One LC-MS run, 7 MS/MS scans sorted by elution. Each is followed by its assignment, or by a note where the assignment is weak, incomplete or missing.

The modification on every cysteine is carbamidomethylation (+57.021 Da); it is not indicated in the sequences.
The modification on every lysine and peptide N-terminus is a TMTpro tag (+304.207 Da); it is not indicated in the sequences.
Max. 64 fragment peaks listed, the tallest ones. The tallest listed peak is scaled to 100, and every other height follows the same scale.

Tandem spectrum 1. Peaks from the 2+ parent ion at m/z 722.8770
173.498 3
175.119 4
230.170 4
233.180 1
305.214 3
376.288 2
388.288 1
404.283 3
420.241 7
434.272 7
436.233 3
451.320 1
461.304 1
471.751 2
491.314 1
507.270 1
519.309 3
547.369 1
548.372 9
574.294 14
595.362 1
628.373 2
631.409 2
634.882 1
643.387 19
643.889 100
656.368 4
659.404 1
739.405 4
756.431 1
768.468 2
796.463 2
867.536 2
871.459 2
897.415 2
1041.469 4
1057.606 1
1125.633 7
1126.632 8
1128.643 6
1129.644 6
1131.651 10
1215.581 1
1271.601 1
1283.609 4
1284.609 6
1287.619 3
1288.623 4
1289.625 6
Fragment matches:
175.119  y1+
305.214  tag ion
376.288  a1+
404.283  b1+
436.233  b6++
461.304  b2+
471.751  b7++
507.270  b8++
574.294  y5+
756.431  b5+
871.459  b6+
897.415  y8+
1041.469  y10+
Match: VGSHADAAQER, probability 0.90

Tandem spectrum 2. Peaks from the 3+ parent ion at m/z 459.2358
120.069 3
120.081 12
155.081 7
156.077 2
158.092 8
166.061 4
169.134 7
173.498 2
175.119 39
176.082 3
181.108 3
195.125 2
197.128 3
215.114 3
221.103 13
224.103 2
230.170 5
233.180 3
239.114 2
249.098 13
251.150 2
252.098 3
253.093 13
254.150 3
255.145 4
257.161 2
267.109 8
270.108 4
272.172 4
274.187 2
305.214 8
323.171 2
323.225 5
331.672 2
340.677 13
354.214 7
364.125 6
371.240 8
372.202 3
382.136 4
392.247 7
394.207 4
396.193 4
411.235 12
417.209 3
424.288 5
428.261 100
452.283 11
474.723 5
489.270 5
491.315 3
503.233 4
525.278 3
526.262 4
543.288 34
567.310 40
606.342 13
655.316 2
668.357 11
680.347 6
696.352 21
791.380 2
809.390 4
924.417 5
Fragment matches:
120.081  imm(F)
155.081  GP internal
158.092  y1-NH3+
169.134  PV-CO internal
175.119  y1+
197.128  PV internal
239.114  EH-CO internal
249.098  EH-H2O internal
253.093  HD internal
254.150  GPV internal
257.161  y2-NH3+
267.109  EH internal
270.108  DGP internal
274.187  y2+
305.214  tag ion
331.672  y6-H2O++
340.677  y6++
354.214  y3-NH3+
364.125  DEH-H2O internal
371.240  y3+
382.136  DEH internal
396.193  y7-H2O++
411.235  y4-NH3+
417.209  b4++
424.288  a1+
428.261  y4+
452.283  b1+
474.723  b5++
503.233  b6++
525.278  y5-H2O+
526.262  y5-NH3+
543.288  y5+
567.310  b2+
668.357  a3+
680.347  y6+
696.352  b3+
791.380  y7-H2O+
809.390  y7+
924.417  y8+
Match: FDEHDGPVR, probability 0.99

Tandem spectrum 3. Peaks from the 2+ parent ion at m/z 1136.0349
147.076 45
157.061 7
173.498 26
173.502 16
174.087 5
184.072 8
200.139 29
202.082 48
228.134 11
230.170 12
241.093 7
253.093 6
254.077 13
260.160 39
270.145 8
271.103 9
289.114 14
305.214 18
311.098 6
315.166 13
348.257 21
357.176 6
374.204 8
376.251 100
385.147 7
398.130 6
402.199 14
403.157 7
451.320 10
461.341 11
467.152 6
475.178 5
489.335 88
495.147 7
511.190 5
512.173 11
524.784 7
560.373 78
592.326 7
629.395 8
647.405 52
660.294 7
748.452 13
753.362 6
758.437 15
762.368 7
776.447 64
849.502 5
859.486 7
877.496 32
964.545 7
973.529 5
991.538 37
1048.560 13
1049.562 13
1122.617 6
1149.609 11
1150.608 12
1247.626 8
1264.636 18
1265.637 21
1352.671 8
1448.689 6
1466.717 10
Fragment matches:
147.076  y1+
174.087  SN-CO internal
184.072  SN-H2O internal
200.139  NI-CO internal
202.082  SN internal
228.134  NI internal
260.160  y2+
271.103  SNS-H2O internal
289.114  SNS internal
305.214  tag ion
315.166  SNI internal
348.257  a1+
357.176  y3-NH3+
374.204  y3+
376.251  b1+
402.199  SSNI internal
403.157  NSSN internal
461.341  a2+
489.335  b2+
560.373  b3+
629.395  b4-H2O+
647.405  b4+
748.452  a5+
758.437  b5-H2O+
776.447  b5+
849.502  a6+
859.486  b6-H2O+
877.496  b6+
973.529  b7-H2O+
991.538  b7+
1048.560  b8+
1049.562  b8+ 13C
1149.609  b9+
1150.608  b9+ 13C
1264.636  b10+
1265.637  b10+ 13C
1448.689  b12-NH3+
Match: ALASETNGTDSNGSNSSNIQ, probability 0.99

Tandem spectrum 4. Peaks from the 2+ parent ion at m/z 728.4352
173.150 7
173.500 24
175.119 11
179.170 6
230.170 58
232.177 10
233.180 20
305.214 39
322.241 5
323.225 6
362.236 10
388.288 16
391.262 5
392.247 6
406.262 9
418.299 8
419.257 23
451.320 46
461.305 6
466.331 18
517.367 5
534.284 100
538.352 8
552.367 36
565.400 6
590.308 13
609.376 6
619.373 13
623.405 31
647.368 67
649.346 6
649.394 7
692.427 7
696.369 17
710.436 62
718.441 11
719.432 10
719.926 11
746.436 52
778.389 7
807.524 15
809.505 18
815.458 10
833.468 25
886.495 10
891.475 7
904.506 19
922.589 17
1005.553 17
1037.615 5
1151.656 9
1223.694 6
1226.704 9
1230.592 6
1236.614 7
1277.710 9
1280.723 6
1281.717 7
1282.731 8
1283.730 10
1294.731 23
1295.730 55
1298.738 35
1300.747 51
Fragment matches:
305.214  tag ion
391.262  a1+
419.257  b1+
451.320  y1+
534.284  b2+
552.367  y2+
619.373  a3+
623.405  y3+
647.368  b3+
692.427  y4-H2O+
710.436  y4+
718.441  a4+
719.432  parent-H2O++
719.926  parent-NH3++
746.436  b4+
809.505  y5+
815.458  b5-H2O+
833.468  b5+
886.495  b6-H2O+
904.506  b6+
922.589  y6+
1005.553  b7+
1037.615  y7+
Match: NDLVSATK, probability 0.99

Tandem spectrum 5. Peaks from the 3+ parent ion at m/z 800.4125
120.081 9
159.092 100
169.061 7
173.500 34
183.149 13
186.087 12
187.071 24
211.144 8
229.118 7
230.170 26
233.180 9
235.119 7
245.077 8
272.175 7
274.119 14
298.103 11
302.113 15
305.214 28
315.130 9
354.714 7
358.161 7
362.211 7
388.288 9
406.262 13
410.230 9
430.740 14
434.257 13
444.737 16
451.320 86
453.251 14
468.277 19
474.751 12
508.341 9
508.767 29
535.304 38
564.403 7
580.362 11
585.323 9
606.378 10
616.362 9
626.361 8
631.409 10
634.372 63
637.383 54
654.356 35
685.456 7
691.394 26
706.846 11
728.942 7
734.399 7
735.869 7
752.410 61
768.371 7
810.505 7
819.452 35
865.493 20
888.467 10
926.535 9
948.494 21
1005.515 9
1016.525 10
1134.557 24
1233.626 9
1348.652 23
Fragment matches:
159.092  imm(W)
169.061  EG-H2O internal
186.087  GQ internal
187.071  EG internal
229.118  EV internal
274.119  DW-CO internal
302.113  DW internal
305.214  tag ion
315.130  GQE internal
406.262  b1+
451.320  y1+
535.304  b2+
580.362  y2+
606.378  a3+
616.362  b3-H2O+
634.372  b3+
637.383  y3+
691.394  b4+
734.399  y4-H2O+
752.410  y4+
819.452  b5+
865.493  y5+
948.494  b6+
1005.515  b7+
1134.557  b8+
1233.626  b9+
1348.652  b10+
Match: TEVGQEGEVDWLDGEK, probability 0.99

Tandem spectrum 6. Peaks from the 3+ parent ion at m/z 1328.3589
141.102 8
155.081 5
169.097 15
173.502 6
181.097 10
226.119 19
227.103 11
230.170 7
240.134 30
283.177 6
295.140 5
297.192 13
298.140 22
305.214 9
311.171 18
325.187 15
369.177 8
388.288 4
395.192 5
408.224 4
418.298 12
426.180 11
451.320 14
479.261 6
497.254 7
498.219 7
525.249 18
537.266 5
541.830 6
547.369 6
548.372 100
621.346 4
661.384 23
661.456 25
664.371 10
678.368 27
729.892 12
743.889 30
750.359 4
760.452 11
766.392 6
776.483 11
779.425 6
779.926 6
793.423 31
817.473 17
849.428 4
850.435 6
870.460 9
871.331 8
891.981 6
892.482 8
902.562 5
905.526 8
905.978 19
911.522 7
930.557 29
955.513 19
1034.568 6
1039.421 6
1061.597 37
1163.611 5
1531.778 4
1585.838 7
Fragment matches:
226.119  PGA internal
240.134  PAA internal
298.140  APE internal
305.214  tag ion
311.171  PAAA internal
325.187  VPGA internal
369.177  APEA internal
395.192  PAPE internal
408.224  PAAAP internal
418.298  b1+
451.320  y1+
479.261  PAAAPA internal
498.219  PEAAE internal
537.266  PAPEAA internal
548.372  y2+
661.384  b3+
661.456  y3+
760.452  b4+
766.392  y11++
776.483  y4+
817.473  b5+
850.435  y13++
902.562  a6+
905.526  y5+
930.557  b6+
1034.568  y6+
1061.597  b7+
1163.611  y7+
1531.778  y11+
1585.838  b13-CH4SO+
Match: IQDVGLMPMGGM(ox)VPGAVPAAAPAPEAAEEEDLPK, probability 0.45; IQDVGLMPM(ox)GGMVPGAVPAAAPAPEAAEEEDLPK, probability 0.45

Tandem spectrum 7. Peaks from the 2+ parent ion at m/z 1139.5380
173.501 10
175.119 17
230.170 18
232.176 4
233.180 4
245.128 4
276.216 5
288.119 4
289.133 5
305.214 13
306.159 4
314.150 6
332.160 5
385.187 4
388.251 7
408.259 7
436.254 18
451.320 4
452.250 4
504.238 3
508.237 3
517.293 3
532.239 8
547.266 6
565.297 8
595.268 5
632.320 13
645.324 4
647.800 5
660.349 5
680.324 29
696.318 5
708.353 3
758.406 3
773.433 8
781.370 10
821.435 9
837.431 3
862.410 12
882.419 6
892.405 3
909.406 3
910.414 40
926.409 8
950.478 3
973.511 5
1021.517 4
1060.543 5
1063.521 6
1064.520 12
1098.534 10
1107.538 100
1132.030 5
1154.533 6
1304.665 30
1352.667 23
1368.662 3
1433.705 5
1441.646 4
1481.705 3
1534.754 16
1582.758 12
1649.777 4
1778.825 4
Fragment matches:
175.119  y1+
289.133  y2-NH3+
305.214  tag ion
306.159  y2+
452.250  b1+
508.237  y4+
517.293  b2-CH4SO+
595.268  y5+
632.320  b3-CH4SO+
696.318  b3+
708.353  y6+
821.435  y7+
862.410  b5-CH4SO+
926.409  b5+
950.478  y8+
1021.517  y9+
1107.538  parent-CH4SO++
1352.667  y12+
1481.705  y13+
1582.758  y14+
Match: M(ox)EDTEPFSAELLSAMMR, probability 0.85; MEDTEP(ox)FSAELLSAMMR, probability 0.10

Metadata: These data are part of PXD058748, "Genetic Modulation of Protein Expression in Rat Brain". Material from Rattus norvegicus was analysed. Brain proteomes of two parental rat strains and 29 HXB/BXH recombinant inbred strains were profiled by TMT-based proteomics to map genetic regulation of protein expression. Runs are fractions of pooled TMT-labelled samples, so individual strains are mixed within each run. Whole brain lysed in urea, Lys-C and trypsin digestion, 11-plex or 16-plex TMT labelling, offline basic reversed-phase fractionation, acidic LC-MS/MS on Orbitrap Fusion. The protease here was trypsin. Spectra from Orbitrap Fusion, fragmentation method HCD.